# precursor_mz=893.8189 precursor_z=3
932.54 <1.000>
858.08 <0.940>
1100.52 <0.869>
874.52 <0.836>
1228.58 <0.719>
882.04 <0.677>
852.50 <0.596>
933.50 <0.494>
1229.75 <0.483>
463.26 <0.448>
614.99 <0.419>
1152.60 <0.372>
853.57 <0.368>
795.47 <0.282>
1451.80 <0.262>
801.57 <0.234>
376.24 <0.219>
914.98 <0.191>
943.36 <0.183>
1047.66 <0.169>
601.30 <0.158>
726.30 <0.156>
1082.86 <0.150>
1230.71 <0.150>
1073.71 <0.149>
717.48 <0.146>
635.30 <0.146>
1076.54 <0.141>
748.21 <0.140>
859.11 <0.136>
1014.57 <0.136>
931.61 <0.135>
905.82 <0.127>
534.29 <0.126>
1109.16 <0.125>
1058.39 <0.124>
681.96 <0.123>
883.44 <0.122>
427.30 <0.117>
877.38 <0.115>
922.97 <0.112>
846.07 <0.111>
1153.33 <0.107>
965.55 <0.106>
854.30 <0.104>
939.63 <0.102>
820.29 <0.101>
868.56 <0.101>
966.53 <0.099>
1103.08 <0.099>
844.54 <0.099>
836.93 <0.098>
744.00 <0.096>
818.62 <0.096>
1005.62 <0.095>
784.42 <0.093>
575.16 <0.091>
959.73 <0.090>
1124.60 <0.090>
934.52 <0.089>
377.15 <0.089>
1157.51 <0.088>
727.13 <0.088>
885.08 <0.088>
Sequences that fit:
1. [+229.1629]-SISSTLNPQAPEFILGC[+57.0215]TASK[+229.1629] - firm, 99%
Mods: a TMT 6/10/11-plex tag on the N-terminus, carbamidomethylation on C17 and a TMT 6/10/11-plex tag on K21 | Molecular formula: C112[13C]8H197N27[15N]2O37S | Monoisotopic mass: 2678.4355 Da | Error: -0.2 ppm | Protein: Ubiquitin carboxyl-terminal hydrolase 10 (USP10, Q14694) | Species: Homo sapiens | Termini: one end was not made by the enzyme
Annotated peaks:
m/z 932.54: b7
m/z 858.08: b14++
m/z 874.52: y14++
m/z 1228.58: b10
m/z 852.50: y6
m/z 933.50: b7 isotope
m/z 1229.75: b10 isotope
m/z 463.26: y2
m/z 614.99: b10++
m/z 1152.60: b20++
m/z 853.57: y6 isotope
m/z 795.47: y5
m/z 1451.80: y11
m/z 801.57: b13++
m/z 376.24: y1
m/z 914.98: b15++
m/z 943.36: b16++
m/z 726.30: y11++
m/z 635.30: y4
m/z 931.61: y15++
m/z 534.29: y3
m/z 1109.16: b19++
m/z 965.55: y7
m/z 818.62: b6
m/z 1157.51: b9

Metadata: Source species: Homo sapiens. The proteins underwent trypsin digestion. These are CID spectra acquired on Orbitrap Fusion Lumos. Fragment masses are of low resolution, good to about 0.5 m/z.